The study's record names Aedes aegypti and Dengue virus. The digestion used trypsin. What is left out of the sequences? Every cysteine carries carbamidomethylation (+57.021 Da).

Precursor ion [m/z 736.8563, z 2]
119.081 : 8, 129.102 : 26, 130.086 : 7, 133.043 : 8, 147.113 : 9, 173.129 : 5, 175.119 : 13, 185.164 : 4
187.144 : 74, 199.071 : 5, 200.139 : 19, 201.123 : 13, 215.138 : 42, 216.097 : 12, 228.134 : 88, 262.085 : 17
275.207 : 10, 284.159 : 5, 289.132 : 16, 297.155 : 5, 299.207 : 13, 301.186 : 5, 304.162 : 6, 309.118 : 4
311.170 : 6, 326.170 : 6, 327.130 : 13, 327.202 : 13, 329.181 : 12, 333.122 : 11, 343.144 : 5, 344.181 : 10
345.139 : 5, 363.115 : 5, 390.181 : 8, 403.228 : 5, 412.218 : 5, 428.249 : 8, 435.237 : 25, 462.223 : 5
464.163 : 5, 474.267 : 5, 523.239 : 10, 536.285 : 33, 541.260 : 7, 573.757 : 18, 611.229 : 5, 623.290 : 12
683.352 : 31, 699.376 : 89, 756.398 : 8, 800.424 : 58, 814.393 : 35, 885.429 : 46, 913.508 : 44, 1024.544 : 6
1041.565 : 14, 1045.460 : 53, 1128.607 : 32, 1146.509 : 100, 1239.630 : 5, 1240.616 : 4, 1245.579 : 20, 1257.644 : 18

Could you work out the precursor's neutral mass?
Applying (m/z − 1.00728) × 2 yields 1471.698 Da.

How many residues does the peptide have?
13 residues long.

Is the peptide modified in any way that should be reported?
No modifications to list.

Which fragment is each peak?
129.10 y1-H2O, 130.09 y1-NH3, 133.04 immonium C(cam), 147.11 y1, 173.13 VT-CO internal, 200.14 a3, 201.12 VT internal, 228.13 b3, 262.09 TC internal, 275.21 y2, 289.13 CK internal, 299.21 a4, 327.20 b4, 333.12 TCA internal, 363.12 CAM internal, 390.18 TCK internal, 428.25 b5, 435.24 y3, 464.16 TCAM internal, 523.24 y8++, 536.29 y4, 573.76 y9++, 623.29 y10++, 683.35 y5, 814.39 y6, 885.43 y7, 1045.46 y8, 1146.51 y9, 1245.58 y10

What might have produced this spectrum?
GGIVTCAMFTCKK [99%]